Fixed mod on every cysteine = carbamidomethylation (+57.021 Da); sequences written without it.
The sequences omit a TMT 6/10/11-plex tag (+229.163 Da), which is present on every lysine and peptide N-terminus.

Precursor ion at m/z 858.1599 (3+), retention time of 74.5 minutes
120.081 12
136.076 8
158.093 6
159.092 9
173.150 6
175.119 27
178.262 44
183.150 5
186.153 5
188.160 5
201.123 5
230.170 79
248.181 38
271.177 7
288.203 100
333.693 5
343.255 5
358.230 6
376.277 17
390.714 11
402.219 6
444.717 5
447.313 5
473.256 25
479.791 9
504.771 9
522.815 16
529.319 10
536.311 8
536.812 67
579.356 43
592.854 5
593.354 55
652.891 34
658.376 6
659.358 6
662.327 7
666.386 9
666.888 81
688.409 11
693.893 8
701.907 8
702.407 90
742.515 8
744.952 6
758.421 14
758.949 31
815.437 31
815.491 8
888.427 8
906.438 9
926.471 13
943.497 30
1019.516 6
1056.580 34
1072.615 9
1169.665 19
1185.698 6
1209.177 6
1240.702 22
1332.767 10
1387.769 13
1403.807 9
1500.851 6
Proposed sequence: QDKQNLFAIIQGGLNADLR
Confidence in the match: 0.99
Mods: only the fixed ones
Molecular formula: C108[13C]8H192N30[15N]2O33
Monoisotopic mass: 2571.4539 Da
Precursor error: +1.6 ppm
Bonds covered: 13 of 18
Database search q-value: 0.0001
Ions assigned: 120.081 (imm F), 158.093 (y1-NH3+), 175.119 (y1+), 230.170 (intact tag), 271.177 (y2-NH3+), 288.203 (y2+), 358.230 (b1+), 473.256 (b2+), 479.791 (b4++), 536.812 (b5++), 593.354 (b6++), 658.376 (b7-NH3++), 666.888 (b7++), 693.893 (b8-NH3++), 702.407 (b8++), 758.421 (y7+), 758.949 (b9++), 815.437 (y8+), 815.491 (b10++), 926.471 (y9-NH3+), 943.497 (y9+), 1056.580 (y10+), 1072.615 (b5+), 1169.665 (y11+), 1185.698 (b6+), 1240.702 (y12+), 1332.767 (b7+), 1387.769 (y13+), 1403.807 (b8+), 1500.851 (y14+)

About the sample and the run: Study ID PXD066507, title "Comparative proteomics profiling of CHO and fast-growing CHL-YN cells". Sample species: Cricetulus griseus. Recorded for this sample: tmt channels: CHO-K1-IgG cells, CHL-YN-IgG cells, lung tissue (triplicates); fraction: 24. Digestion enzyme: trypsin. Acquisition details: instrument Orbitrap Fusion Lumos, fragmentation HCD.